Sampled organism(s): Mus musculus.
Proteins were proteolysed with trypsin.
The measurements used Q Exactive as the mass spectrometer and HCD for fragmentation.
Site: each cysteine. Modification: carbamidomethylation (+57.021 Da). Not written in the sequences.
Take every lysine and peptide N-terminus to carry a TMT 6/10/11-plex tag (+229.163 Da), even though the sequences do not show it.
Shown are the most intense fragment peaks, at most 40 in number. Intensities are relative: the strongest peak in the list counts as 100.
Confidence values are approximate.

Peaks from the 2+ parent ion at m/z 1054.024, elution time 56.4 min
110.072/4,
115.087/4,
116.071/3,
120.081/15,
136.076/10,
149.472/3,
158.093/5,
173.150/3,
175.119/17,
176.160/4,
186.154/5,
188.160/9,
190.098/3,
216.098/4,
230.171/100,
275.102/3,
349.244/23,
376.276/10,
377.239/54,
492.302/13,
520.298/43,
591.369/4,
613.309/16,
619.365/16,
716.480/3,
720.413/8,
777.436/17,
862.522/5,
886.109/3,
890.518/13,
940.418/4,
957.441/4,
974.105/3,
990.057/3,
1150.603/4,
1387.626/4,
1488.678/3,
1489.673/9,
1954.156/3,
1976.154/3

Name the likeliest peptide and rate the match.
FE[Methyl]VTGLMENTEYQFR
P(correct): 90%
Close rivals: none found

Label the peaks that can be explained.
y1 (175.119); y4 (613.309); y7 (957.441); y11 (1387.626); y12 (1488.678); b1 (377.239); b2 (520.298); b3 (619.365); b4 (720.413); b5 (777.436); b6 (890.518); b8 (1150.603); y1-17 (158.093); y7-17 (940.418); a1 (349.244); a2 (492.302); a3 (591.369); a6 (862.522); NT internal (216.098); Imm-F (120.081); Imm-Y (136.076); intact tag (230.171)

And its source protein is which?
Titin (Ttn, A2ASS6), residues 21438 to 21452.